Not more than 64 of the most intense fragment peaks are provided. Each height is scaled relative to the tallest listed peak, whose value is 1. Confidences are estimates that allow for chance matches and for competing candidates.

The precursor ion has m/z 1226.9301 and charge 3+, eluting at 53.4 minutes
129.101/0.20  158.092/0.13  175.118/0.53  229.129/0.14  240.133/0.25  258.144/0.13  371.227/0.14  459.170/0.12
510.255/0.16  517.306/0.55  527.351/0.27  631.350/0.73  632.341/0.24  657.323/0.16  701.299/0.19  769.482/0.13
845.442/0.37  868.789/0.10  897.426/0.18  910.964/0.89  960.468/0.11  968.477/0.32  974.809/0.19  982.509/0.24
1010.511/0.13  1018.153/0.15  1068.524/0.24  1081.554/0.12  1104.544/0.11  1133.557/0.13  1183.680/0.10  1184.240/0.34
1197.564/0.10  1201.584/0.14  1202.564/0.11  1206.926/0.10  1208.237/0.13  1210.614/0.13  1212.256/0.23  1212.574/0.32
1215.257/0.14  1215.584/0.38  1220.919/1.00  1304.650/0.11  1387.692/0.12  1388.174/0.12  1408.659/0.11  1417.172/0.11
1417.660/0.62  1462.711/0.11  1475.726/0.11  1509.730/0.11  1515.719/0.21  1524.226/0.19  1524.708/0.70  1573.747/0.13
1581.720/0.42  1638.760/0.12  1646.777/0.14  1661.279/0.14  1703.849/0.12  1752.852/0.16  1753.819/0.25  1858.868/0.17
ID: EKLQEEMLQREEAEN(+0.98)TLQSFRQDVDNASLAR
Confidence in the match: fairly confident
Modified residues: deamidation on N15 | Chemical formula: C152H248N46O58S | Protein match: Vimentin (VIM, P08670) | Species: Homo sapiens | Neutral mass: 3677.768 Da | Residues the ladder does not order: E1-K2, Q4-R10, A13-E14, T16-Q22, V24-D25, A27-A30
Fragment matches:
y1-17 158.092
y1 175.118
y2-17 229.129
b2-18 240.133
b2 258.144
b3 371.227
internal EEAE 459.170
y5 517.306
y6 631.350
y8 845.442
y16^2+ 910.964
y9 960.468
y17^2+ 968.477
y19^2+ 1068.524
y21^2+ 1197.564
parent-18^3+ 1220.919
b23-18^2+ 1408.659
b23^2+ 1417.660
b25-18^2+ 1515.719
b25^2+ 1524.708
b26^2+ 1581.720

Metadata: Organism of origin: Homo sapiens. The sample: clinical group: histologically normal; time: fetal; material: heart; extract: basic reversed-phase peptide fractionation; method: basic reversed-phase fractionation, LTQ Orbitrap Elite; fraction: 28. The proteins had been digested by trypsin. MS/MS fragmentation: HCD.